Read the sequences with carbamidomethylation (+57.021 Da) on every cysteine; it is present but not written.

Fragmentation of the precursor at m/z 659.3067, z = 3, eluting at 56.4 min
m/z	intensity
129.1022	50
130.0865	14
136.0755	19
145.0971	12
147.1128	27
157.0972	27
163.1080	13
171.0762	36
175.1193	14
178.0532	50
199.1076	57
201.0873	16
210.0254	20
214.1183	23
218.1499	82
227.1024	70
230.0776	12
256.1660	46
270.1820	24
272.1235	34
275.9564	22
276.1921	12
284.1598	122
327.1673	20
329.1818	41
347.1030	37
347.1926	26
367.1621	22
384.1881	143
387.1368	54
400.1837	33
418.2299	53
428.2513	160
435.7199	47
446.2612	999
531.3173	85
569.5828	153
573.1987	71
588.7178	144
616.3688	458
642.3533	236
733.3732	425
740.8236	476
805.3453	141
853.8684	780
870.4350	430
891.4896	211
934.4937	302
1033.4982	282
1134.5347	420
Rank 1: GVIPECGETYHSDLAEAK (very high)
Formula: C84H130N22O31S
Error: -0.5 ppm
Backbone bonds with an ion: 13 of 17
Taxon: Homo sapiens
Observed mass: 1974.898 Da
Peptide ends: one end was not made by the enzyme
Residues whose order the peaks leave open: G1-V2, C6-E8, S12-D13
What each peak is:
129.1022	50	a2
130.0865	14	y1-NH3
136.0755	19	imm(Y)
145.0971	12	n/a
147.1128	27	y1
157.0972	27	b2
163.1080	13	n/a
171.0762	36	n/a
175.1193	14	n/a
178.0532	50	n/a
199.1076	57	int. PE-CO
201.0873	16	int. AE
210.0254	20	n/a
214.1183	23	n/a
218.1499	82	y2
227.1024	70	int. PE
230.0776	12	n/a
256.1660	46	n/a
270.1820	24	b3
272.1235	34	int. AEA
275.9564	22	n/a
276.1921	12	n/a
284.1598	122	n/a
327.1673	20	n/a
329.1818	41	y3-H2O
347.1030	37	int. ECG
347.1926	26	y3
367.1621	22	n/a
384.1881	143	n/a
387.1368	54	int. PEC
400.1837	33	n/a
418.2299	53	y4
428.2513	160	n/a
435.7199	47	y8++
446.2612	999	n/a
531.3173	85	y5
569.5828	153	y15+++
573.1987	71	int. PECGE
588.7178	144	n/a
616.3688	458	n/a
642.3533	236	n/a
733.3732	425	y7
740.8236	476	y13++
805.3453	141	y14++
853.8684	780	y15++
870.4350	430	y8
891.4896	211	n/a
934.4937	302	n/a
1033.4982	282	y9
1134.5347	420	y10

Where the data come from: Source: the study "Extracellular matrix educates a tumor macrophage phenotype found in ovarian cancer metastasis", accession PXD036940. Material from Homo sapiens was analysed. Sample conditions: clinical group: ovarian cancer metastasis; extract: ECM enrichment, urea solubilization, trypsin digest. Cleavage enzyme: trypsin. The experiment used Q Exactive as its mass spectrometer.